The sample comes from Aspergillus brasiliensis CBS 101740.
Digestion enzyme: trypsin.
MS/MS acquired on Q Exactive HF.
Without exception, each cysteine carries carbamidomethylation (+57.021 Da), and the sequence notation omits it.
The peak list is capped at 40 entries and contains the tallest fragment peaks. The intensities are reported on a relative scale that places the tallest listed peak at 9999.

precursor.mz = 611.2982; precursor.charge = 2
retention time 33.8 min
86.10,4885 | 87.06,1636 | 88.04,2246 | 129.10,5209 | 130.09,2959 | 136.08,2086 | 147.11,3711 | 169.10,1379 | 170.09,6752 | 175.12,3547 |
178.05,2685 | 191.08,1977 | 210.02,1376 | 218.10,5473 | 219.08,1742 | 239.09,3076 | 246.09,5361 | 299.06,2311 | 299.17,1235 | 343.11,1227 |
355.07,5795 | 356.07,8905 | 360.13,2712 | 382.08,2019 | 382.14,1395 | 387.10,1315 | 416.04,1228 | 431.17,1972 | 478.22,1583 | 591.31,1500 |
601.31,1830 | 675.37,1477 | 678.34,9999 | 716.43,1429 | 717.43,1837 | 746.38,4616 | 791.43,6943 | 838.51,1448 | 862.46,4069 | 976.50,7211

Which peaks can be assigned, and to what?
86.10 is imm(L/I); 87.06 is a1; 175.12 is y1; 218.10 is a2; 246.09 is b2; 299.17 is int. NAI; 343.11 is b3-NH3; 360.13 is b3; 431.17 is b4; 478.22 is y4; 591.31 is y5; 678.34 is y6; 791.43 is y7; 862.46 is y8; 976.50 is y9

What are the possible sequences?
{"NMNAISLSSER": 0.99}